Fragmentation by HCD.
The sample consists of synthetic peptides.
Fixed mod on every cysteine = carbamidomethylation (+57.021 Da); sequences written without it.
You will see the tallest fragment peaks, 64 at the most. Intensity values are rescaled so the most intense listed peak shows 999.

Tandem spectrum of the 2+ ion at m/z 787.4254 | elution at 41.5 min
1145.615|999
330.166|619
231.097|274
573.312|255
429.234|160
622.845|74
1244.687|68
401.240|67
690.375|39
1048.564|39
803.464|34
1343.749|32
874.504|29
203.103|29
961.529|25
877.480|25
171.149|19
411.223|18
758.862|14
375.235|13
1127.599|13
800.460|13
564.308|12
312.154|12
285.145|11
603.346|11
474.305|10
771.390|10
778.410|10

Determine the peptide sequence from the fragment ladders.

The neutral mass of the precursor (m/z 787.4254, 2+) is 1572.836 Da.

y ions, from the C-terminus, starting at water plus a proton (19.018):
y? 375.235: +356.217 = unidentified residues
y? 474.305: +99.070 = V
y? 603.346: +129.041 = E
y? 690.375: +87.029 = S
y? 803.464: +113.089 = L/I
y? 874.504: +71.040 = A
y? 961.529: +87.025 = S
y? 1048.564: +87.035 = S
y? 1145.615: +97.051 = P
y? 1244.687: +99.072 = V
y? 1343.749: +99.062 = V
Subtract the last y ion from the whole peptide (MH+): 230.09 = possibly E + T, or M + V (order not shown)

Take a proton (1.007) as the start and read the b series from the N-terminus:
b2 231.097: +230.090 = possibly E + T, or M + V (order not shown)
b3 330.166: +99.069 = V
b4 429.234: +99.068 = V
b? 771.390: +342.156 = unidentified residues

Combined: [gap 230.090]VVPSSALSEV[gap 356.217]. These steps give only the mass of each gap. Mass does not tell L from I, so L stands for either.

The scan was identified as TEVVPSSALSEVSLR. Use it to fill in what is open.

230.090 Da is TE, whose residues add up to 230.090.
356.217 Da is SLR, whose residues add up to 356.217.
Its calculated mass is 1572.836 Da, and the precursor gives 1572.836.

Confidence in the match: confident, 99%
Ions assigned: 203.103: a2 | 231.097: b2 | 312.154: b3-H2O | 330.166: b3 | 375.235: y3 | 401.240: a4 | 411.223: b4-H2O | 429.234: b4 | 474.305: y4 | 564.308: y11-H2O 2+ | 573.312: y11 2+ | 603.346: y5 | 622.845: y12 2+ | 690.375: y6 | 771.390: b8 | 803.464: y7 | 874.504: y8 | 961.529: y9 | 1048.564: y10 | 1127.599: y11-H2O | 1145.615: y11 | 1244.687: y12 | 1343.749: y13